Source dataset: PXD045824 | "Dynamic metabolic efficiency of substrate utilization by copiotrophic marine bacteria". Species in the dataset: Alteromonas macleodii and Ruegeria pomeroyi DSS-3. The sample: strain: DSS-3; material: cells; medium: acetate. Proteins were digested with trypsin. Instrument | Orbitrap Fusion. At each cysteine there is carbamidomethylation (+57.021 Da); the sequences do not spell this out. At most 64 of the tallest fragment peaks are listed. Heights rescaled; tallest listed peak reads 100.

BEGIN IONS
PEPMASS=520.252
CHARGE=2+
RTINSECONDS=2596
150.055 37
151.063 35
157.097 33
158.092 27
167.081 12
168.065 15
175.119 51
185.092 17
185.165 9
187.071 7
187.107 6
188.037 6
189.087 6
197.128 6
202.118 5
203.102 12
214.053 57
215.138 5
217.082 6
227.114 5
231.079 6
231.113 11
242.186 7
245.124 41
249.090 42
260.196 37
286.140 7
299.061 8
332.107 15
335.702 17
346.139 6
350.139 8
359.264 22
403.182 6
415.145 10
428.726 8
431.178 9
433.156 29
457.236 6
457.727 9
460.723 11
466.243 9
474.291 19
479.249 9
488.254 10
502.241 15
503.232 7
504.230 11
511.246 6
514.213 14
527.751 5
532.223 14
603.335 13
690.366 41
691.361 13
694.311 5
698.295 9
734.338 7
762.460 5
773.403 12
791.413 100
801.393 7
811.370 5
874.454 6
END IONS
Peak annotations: 260.196 (y_2); 359.264 (y_3); 474.291 (y_4); 603.335 (y_5); 690.366 (y_6); 791.413 (y_7); 249.090 (b_2); 350.139 (b_3); 242.186 (y_2-H2O); 773.403 (y_7-H2O); 874.454 (y_8-CH4SO); 460.723 (y_8-H2O++); 185.092 (b_2-CH4SO); 231.079 (b_2-H2O); 286.140 (b_3-CH4SO); 488.254 (prec-CH4SO++); 511.246 (prec-H2O++); 332.107 (int SED); 431.178 (int SEDV); 433.156 (int TSED)
Peptide matches: {"TM(+15.99)TSEDVLK": "99%"}
Calculated monoisotopic mass: 1038.4903 Da
Bond coverage: 6 of 8
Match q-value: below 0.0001
Source protein: Peptide/nickel/opine uptake family ABC transporter, periplasmic substrate-binding protein (SPO2995, Q5LP55)
Stretches of unproven order: T1-M2, L8-K9